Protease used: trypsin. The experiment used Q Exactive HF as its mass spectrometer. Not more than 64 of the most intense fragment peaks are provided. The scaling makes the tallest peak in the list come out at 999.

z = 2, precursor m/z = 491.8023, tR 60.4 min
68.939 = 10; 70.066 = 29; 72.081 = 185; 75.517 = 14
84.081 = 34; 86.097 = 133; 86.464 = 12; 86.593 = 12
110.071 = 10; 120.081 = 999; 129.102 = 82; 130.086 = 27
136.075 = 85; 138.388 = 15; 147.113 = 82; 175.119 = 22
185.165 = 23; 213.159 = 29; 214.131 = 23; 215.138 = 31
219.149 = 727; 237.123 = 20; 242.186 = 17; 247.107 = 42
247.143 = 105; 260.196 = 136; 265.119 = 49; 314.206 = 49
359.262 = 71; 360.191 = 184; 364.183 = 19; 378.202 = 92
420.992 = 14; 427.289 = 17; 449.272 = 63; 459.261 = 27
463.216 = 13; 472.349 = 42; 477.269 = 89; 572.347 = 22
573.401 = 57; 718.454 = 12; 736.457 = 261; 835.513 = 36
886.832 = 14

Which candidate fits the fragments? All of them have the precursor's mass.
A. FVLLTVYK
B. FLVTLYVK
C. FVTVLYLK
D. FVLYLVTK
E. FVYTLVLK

Answer: E, FVYTLVLK. How many b and y ions does each candidate match? 4 for A, 2 for B, 5 for C, 4 for D and 7 for E.

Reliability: 0.99
Ion assignments: F immonium at 120.081; a(2) at 219.149; y(6) at 736.457; V immonium at 72.081; int. YTL-H2O at 360.191; y(2) at 260.196; L/I immonium at 86.097; b(2) at 247.143; int. YTL at 378.202; int. VYTL at 477.269; Y immonium at 136.075; y(1) at 147.113; y(1)-H2O at 129.102; y(3) at 359.262; y(5) at 573.401; int. TLV at 314.206; int. YT at 265.119; int. YT-H2O at 247.107; y(4) at 472.349; K-NH3 immonium at 84.081; int. TL at 215.138; int. LV at 213.159; y(1)-NH3 at 130.086; int. LV-CO at 185.165; int. YT-CO at 237.123; int. VYT at 364.183; y(2)-H2O at 242.186; int. TLVL at 427.289; y(6)-H2O at 718.454